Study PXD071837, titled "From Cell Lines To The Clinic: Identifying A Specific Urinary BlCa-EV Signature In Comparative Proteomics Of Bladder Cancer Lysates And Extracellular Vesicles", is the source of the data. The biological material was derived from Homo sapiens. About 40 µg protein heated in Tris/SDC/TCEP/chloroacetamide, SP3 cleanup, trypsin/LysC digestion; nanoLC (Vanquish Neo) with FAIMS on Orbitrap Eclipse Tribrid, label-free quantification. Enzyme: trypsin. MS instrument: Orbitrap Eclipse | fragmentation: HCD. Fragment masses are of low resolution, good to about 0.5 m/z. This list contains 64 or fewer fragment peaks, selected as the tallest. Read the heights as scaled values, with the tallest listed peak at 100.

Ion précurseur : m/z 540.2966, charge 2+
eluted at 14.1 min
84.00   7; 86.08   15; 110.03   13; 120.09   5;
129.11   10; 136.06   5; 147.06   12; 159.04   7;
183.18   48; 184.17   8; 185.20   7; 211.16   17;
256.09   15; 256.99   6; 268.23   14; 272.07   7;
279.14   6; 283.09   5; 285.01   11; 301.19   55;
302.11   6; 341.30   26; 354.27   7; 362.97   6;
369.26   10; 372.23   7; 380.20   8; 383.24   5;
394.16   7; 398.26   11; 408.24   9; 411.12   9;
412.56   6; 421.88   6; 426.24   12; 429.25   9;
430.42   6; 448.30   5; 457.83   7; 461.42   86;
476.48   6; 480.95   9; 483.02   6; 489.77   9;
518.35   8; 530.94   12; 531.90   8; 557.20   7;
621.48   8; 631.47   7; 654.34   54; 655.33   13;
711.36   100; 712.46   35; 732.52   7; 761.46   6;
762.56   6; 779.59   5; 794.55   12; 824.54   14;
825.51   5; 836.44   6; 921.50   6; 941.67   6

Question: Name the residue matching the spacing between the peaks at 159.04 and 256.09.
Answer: The observed gap, 97.05, agrees with the residue mass of proline (P), 97.05.

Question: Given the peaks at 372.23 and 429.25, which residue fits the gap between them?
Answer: Between the peaks lies a gap of 57.02, matching glycine (G), for which the residue mass is 57.02.

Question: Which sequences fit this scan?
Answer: TGPIGPQGAPGK
Match probability: 99%

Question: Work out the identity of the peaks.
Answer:
- 86.08: imm. L/I
- 129.11: y1-18
- 147.06: y1
- 159.04: b2
- 256.09: b3
- 279.14: y6^2+
- 283.09: y3-18
- 301.19: y3
- 341.30: a4
- 354.27: y4-18
- 369.26: b4
- 372.23: y4
- 398.26: a5
- 408.24: b5-18
- 426.24: b5
- 429.25: y5
- 461.42: y10^2+
- 489.77: y11^2+
- 654.34: y7
- 655.33: y7 iso1
- 711.36: y8
- 712.46: y8 iso1
- 761.46: b9-18
- 824.54: y9
- 825.51: y9 iso1
- 921.50: y10

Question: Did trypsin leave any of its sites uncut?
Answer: No, none.

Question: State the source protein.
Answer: Collagen alpha-1(V) chain (COL5A1, P20908), residues 1422 to 1433.